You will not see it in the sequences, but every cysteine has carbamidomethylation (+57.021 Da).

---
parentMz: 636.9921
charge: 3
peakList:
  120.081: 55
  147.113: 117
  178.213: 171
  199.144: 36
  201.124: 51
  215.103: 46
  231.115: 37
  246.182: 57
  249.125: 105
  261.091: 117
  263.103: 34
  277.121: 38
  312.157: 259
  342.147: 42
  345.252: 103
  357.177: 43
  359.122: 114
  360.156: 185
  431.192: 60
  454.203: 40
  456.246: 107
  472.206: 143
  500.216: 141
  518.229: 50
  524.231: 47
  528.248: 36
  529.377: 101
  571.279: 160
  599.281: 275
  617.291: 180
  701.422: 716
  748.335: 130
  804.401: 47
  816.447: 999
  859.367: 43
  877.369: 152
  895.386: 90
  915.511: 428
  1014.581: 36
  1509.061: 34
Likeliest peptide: EFTASVMEVVN[Deamidated]GDALVVK, 99%
Formula: C84H137N19O29S
Theoretical neutral mass: 1907.9550 Da
Bond coverage: 9 of 17
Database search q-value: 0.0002
Observed mass: 1907.954 Da
Order not fixed by the main ion series: E1-F2, T3-E8, G12-D13, A14-L15
Peak assignments: 147.113 [y1 +K] | 246.182 [y2 +V] | 345.252 [y3 +V] | 529.377 [y5 +AL] | 701.422 [y7 +GD] | 816.447 [y8 +N[Deamidated]] | 915.511 [y9 +V] | 1014.581 [y10 +V] | 277.121 [b2 +EF] | 895.386 [b8] | 360.156 [b3-H2O] | 431.192 [b4-H2O] | 518.229 [b5-H2O] | 617.291 [b6-H2O] | 748.335 [b7-H2O] | 877.369 [b8-H2O] | 249.125 [a2] | 199.144 [VV internal] | 215.103 [VN[Deamidated] internal] | 231.115 [VM internal] | 261.091 [ME internal] | 357.177 [GDAL internal] | 359.122 [N[Deamidated]GDA internal] | 120.081 [immonium F]

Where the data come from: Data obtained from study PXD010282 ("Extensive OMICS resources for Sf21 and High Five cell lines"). Species in the dataset: Spodoptera frugiperda and Trichoplusia ni. Conditions of this sample: strain: High Five; material: cells; extract: tryptic peptides, high pH reversed-phase prefractionated; method: MaxQuant Andromeda peak list, HCD FTMS. Digestion: trypsin. Multiply charged fragments may be listed at their singly charged m/z, since the data were charge-deconvoluted.